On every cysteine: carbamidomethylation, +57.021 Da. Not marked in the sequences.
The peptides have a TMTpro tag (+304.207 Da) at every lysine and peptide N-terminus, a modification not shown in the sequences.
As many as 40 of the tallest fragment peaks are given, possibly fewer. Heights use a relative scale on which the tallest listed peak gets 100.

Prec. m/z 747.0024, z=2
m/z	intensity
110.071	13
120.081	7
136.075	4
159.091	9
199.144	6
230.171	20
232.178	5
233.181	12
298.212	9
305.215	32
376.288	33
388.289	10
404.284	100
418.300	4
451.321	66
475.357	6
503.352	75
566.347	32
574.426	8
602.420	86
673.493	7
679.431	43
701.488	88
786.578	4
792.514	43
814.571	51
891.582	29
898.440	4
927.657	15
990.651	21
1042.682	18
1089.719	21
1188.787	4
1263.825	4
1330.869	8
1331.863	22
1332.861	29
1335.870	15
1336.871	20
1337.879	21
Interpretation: VVVVILDK [near certain]
Modifications: only the fixed ones | Chemical formula: C58[13C]14H127N11[15N]4O17 | Monoisotopic mass: 1491.9885 Da | Error: +1.1 ppm | Matched intensity: 79% | Bonds covered: 7 of 7 | Neutral mass: 1491.990 Da
Fragment matches: b1 (404.28); b4 (701.49); b3 (602.42); b2 (503.35); y1 (451.32); b5 (814.57); y4 (792.51); y3 (679.43); a1 (376.29); whole tag (305.22); y2 (566.35); y5 (891.58); y6 (990.65); y7 (1089.72); b7 (1042.68); b6 (927.66); internal VVV (298.21); a3 (574.43); a4 (673.49); a2 (475.36); internal VV (199.14); a5 (786.58)

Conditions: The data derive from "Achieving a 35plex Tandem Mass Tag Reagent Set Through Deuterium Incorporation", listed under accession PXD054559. Organism(s): Homo sapiens. Sample conditions: material: cells. Proteolysis: trypsin. Fragmentation was done with HCD.